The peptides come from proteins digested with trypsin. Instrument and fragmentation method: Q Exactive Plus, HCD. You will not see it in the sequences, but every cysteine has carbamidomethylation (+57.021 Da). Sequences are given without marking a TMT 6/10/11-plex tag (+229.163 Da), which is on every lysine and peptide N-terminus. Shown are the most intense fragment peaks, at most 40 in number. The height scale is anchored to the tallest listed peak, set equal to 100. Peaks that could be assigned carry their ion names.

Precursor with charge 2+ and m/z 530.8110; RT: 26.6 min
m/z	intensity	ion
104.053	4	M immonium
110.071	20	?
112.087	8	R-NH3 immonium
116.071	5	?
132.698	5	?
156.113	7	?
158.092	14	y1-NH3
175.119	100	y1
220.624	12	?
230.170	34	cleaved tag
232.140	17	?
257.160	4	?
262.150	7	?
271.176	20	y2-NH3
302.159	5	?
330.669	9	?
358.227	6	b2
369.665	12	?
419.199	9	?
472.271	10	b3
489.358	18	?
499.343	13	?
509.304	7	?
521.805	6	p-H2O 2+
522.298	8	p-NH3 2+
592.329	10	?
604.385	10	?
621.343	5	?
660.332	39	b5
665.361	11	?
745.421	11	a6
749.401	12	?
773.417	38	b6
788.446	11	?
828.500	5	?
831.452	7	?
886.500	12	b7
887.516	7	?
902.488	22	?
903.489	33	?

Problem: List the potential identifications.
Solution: GANMGILR 0.99

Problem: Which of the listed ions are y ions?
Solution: y1.

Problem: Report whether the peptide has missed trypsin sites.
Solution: Zero.

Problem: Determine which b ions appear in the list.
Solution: b2, b3, b5, b6 and b7.